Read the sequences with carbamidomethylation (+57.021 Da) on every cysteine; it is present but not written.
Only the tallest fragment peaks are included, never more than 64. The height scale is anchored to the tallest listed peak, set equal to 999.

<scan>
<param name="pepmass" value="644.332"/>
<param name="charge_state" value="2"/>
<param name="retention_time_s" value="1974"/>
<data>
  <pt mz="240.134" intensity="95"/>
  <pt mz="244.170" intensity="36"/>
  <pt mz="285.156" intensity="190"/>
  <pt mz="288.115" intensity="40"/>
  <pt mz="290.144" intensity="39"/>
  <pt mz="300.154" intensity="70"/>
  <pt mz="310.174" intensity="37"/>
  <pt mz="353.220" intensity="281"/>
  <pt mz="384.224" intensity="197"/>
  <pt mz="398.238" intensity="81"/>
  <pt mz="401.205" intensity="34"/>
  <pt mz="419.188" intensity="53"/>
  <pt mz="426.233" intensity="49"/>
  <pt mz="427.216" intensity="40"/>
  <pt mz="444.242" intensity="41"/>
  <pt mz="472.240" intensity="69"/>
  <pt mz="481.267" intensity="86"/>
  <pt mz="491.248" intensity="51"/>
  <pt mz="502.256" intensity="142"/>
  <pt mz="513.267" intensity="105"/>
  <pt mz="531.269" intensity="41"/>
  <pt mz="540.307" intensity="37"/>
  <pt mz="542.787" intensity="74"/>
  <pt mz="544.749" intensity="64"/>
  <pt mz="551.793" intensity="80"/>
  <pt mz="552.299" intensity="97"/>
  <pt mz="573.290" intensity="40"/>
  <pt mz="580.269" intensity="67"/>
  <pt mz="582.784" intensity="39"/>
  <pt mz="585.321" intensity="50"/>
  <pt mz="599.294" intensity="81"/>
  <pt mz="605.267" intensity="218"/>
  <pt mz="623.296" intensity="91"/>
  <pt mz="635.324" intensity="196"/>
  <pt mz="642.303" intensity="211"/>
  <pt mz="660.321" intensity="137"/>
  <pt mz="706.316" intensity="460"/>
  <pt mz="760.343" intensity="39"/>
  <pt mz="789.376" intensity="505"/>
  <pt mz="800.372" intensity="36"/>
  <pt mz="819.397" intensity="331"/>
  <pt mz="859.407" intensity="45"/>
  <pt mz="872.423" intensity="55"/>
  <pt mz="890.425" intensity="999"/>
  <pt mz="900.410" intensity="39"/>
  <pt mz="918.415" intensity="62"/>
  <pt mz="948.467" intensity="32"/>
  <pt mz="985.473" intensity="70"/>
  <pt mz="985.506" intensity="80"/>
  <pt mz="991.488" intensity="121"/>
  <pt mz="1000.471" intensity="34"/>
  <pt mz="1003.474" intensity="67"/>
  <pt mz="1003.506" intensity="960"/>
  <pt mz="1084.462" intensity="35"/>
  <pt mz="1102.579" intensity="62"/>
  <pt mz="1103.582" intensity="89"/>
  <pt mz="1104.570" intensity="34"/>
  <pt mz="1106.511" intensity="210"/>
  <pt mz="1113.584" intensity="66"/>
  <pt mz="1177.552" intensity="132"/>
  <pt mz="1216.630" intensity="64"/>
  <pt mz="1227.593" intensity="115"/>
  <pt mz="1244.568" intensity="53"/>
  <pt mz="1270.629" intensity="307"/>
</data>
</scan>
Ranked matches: unassigned
Measured neutral mass: 1286.649 Da

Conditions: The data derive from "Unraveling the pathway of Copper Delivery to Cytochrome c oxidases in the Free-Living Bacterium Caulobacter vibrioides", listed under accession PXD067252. organism=Caulobacter vibrioides NA1000. Recorded for this sample: strain: NA1000; material: whole cells. Digestion: trypsin. The instrument was timsTOF Pro.